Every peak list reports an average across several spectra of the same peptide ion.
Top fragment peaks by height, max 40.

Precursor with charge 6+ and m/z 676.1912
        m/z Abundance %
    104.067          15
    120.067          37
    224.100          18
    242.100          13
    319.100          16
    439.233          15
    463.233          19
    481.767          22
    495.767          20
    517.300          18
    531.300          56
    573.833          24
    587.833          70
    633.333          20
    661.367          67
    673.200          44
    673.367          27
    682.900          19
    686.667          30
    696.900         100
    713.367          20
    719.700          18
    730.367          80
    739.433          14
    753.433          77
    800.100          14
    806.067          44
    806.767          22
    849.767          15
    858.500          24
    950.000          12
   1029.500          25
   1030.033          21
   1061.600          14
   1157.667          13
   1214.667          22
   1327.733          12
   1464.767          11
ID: RYRGAVSSLALFALMGTTVC(+57.02)SAFQHLGWIKPGLGSGSR
ID confidence: good
Calculated mass: 4051.1037 Da
Matched intensity: 78%
Bond coverage: 18 of 37
Order taken from the database: R1-S8, G16-T18, C20-Q24, W28-I29, G32-L33, G34-R38
Peak annotations:
m/z 319.100: int C(+57.02)SA
m/z 439.233: b8^2+
m/z 463.233: y5
m/z 495.767: b9^2+
m/z 531.300: b10^2+
m/z 587.833: b11^2+
m/z 633.333: y7
m/z 661.367: b12^2+
m/z 673.200: precursor-18^6+
m/z 673.367: precursor-17^6+
m/z 686.667: y19^3+
m/z 696.900: b13^2+
m/z 713.367: y8-17
m/z 719.700: y20^3+
m/z 730.367: y8
m/z 753.433: b14^2+
m/z 806.067: y23^3+
m/z 849.767: y24^3+
m/z 858.500: y9
m/z 1029.500: y19^2+
m/z 1061.600: b10
m/z 1157.667: y11
m/z 1214.667: y12
m/z 1327.733: y13
m/z 1464.767: y14

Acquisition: The sample derives from Rattus norvegicus. Fragmentation technique: CID.